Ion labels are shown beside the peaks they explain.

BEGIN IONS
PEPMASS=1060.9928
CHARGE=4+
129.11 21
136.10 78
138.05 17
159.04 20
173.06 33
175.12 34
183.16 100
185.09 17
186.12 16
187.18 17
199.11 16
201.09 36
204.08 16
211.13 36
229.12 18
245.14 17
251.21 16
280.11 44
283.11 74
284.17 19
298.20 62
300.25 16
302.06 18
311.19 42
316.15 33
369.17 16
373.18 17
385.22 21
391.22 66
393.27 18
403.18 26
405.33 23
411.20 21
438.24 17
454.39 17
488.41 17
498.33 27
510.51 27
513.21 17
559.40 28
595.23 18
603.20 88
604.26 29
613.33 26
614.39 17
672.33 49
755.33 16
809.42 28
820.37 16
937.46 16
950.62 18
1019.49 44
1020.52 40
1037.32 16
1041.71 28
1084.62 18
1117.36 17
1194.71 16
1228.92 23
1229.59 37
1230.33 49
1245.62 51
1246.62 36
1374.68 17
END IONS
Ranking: no confident match

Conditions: Sample species: Mus musculus. Measured on Orbitrap Fusion Lumos. Fragment tolerance: 0.5 m/z.